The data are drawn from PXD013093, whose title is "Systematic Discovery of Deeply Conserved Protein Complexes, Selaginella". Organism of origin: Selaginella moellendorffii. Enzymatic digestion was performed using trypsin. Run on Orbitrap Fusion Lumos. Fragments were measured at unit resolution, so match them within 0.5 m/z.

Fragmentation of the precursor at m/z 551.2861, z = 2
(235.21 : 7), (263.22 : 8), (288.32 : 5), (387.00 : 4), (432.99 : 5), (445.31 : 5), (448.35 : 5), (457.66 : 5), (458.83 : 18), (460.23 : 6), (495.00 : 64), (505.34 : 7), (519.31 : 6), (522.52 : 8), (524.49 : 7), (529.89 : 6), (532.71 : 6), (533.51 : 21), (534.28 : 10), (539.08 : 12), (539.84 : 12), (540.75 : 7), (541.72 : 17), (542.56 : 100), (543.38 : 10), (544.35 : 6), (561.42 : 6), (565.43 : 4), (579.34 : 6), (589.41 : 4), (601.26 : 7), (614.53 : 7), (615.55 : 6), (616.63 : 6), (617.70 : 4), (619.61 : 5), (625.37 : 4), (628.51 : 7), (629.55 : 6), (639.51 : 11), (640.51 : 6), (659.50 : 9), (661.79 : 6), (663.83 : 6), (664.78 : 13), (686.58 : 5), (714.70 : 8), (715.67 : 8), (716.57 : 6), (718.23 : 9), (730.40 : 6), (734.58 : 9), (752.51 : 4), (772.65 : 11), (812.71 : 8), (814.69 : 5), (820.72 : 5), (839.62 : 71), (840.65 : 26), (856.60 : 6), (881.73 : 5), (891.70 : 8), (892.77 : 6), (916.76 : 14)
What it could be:
1. VYSLFMDVK	probable
PTMs: none | Chemical formula: C52H80N10O14S | Theoretical neutral mass: 1100.5576 Da | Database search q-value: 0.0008 | Precursor neutral mass: 1100.558 Da
Marked peaks:
(235.21 : 7) a2, (263.22 : 8) b2, (288.32 : 5) ?, (387.00 : 4) ?, (432.99 : 5) ?, (445.31 : 5) b4-H2O, (448.35 : 5) ?, (457.66 : 5) ?, (458.83 : 18) ?, (460.23 : 6) ?, (495.00 : 64) ?, (505.34 : 7) ?, (519.31 : 6) ?, (522.52 : 8) ?, (524.49 : 7) ?, (529.89 : 6) ?, (532.71 : 6) ?, (533.51 : 21) ?, (534.28 : 10) ?, (539.08 : 12) ?, (539.84 : 12) ?, (540.75 : 7) ?, (541.72 : 17) ?, (542.56 : 100) precursor-H2O^2, (543.38 : 10) ?, (544.35 : 6) ?, (561.42 : 6) ?, (565.43 : 4) ?, (579.34 : 6) ?, (589.41 : 4) ?, (601.26 : 7) ?, (614.53 : 7) ?, (615.55 : 6) ?, (616.63 : 6) ?, (617.70 : 4) ?, (619.61 : 5) ?, (625.37 : 4) ?, (628.51 : 7) ?, (629.55 : 6) ?, (639.51 : 11) y5, (640.51 : 6) y5 13C, (659.50 : 9) ?, (661.79 : 6) ?, (663.83 : 6) ?, (664.78 : 13) ?, (686.58 : 5) ?, (714.70 : 8) ?, (715.67 : 8) ?, (716.57 : 6) ?, (718.23 : 9) ?, (730.40 : 6) ?, (734.58 : 9) y6-H2O, (752.51 : 4) y6, (772.65 : 11) ?, (812.71 : 8) ?, (814.69 : 5) ?, (820.72 : 5) ?, (839.62 : 71) y7, (840.65 : 26) y7 13C, (856.60 : 6) b7, (881.73 : 5) ?, (891.70 : 8) ?, (892.77 : 6) ?, (916.76 : 14) ?